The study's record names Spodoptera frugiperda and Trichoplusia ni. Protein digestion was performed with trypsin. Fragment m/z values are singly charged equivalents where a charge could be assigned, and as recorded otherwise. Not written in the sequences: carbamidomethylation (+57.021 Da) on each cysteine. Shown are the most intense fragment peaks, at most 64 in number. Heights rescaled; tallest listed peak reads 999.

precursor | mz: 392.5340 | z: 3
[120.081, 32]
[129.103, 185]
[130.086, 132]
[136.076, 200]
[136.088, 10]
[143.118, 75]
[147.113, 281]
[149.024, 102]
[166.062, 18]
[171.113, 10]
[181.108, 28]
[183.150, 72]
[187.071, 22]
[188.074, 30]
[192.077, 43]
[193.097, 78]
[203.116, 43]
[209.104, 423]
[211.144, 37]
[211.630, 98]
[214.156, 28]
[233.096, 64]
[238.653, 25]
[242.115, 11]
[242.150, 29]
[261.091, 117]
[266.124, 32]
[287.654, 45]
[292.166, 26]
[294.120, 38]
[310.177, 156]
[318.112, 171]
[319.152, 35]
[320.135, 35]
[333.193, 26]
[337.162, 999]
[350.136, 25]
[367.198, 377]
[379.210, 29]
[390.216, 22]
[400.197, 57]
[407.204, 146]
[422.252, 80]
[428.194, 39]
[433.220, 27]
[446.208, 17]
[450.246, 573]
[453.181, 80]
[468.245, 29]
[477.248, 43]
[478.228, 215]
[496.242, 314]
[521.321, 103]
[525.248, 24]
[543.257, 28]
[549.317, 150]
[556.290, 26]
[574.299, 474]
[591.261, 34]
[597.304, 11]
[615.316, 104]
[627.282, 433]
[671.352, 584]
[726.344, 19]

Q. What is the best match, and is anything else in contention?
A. AHQLVMEGYK
P(correct): 99%

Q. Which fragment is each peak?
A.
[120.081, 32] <?>
[129.103, 185] <y1-H2O>
[130.086, 132] <y1-NH3>
[136.076, 200] <immonium Y>
[136.088, 10] <?>
[143.118, 75] <?>
[147.113, 281] <y1>
[149.024, 102] <?>
[166.062, 18] <?>
[171.113, 10] <?>
[181.108, 28] <a2>
[183.150, 72] <?>
[187.071, 22] <EG internal>
[188.074, 30] <?>
[192.077, 43] <?>
[193.097, 78] <?>
[203.116, 43] <?>
[209.104, 423] <b2>
[211.144, 37] <?>
[211.630, 98] <?>
[214.156, 28] <QL-CO internal>
[233.096, 64] <ME-CO internal>
[238.653, 25] <?>
[242.115, 11] <?>
[242.150, 29] <QL internal>
[261.091, 117] <ME internal>
[266.124, 32] <HQ internal>
[287.654, 45] <?>
[292.166, 26] <y2-H2O>
[294.120, 38] <?>
[310.177, 156] <y2>
[318.112, 171] <MEG internal>
[319.152, 35] <b3-H2O>
[320.135, 35] <b3-NH3>
[333.193, 26] <?>
[337.162, 999] <b3>
[350.136, 25] <EGY internal>
[367.198, 377] <y3>
[379.210, 29] <HQL internal>
[390.216, 22] <?>
[400.197, 57] <?>
[407.204, 146] <?>
[422.252, 80] <a4>
[428.194, 39] <?>
[433.220, 27] <b4-NH3>
[446.208, 17] <?>
[450.246, 573] <b4>
[453.181, 80] <?>
[468.245, 29] <?>
[477.248, 43] <?>
[478.228, 215] <y4-H2O>
[496.242, 314] <y4>
[521.321, 103] <a5>
[525.248, 24] <?>
[543.257, 28] <?>
[549.317, 150] <b5>
[556.290, 26] <?>
[574.299, 474] <?>
[591.261, 34] <?>
[597.304, 11] <?>
[615.316, 104] <?>
[627.282, 433] <y5>
[671.352, 584] <?>
[726.344, 19] <y6>